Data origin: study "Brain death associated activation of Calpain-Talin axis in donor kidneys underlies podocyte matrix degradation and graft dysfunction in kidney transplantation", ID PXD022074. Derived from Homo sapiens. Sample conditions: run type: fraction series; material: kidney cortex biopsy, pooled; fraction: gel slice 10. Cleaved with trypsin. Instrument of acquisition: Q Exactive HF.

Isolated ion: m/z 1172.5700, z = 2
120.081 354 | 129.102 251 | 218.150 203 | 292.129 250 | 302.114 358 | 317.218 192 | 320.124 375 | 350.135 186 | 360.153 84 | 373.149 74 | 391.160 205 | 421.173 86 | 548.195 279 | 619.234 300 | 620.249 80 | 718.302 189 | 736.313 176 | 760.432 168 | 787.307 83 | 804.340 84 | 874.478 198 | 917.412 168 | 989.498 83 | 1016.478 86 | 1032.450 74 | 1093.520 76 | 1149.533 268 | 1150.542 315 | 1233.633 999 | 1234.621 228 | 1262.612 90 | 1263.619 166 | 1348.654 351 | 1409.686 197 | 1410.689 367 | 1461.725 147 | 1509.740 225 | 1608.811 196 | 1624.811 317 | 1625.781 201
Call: ESSFDAVFLDPFDNC(cam)GLIVAK
Reliability: high, 90%
Molecular formula: C106H158N24O34S | Calculated monoisotopic mass: 2343.1093 Da | Matched intensity: 51% | Bonds covered: 9 of 20 | Organism: Homo sapiens | Neutral mass: 2343.125 Da | Stretches of unproven order: E1-V7, P11-F12, C15-I18, A20-K21
Peak annotations:
  120.081 immonium F
  129.102 y1-H2O+
  218.150 y2+
  317.218 y3+
  350.135 SFD internal
  360.153 DPF internal
  421.173 SFDA internal
  548.195 b5-H2O+
  619.234 b6-H2O+
  718.302 b7-H2O+
  736.313 b7+
  760.432 y7+
  874.478 y8+
  989.498 y9+
  1233.633 y11+
  1348.654 y12+
  1461.725 y13+
  1608.811 y14+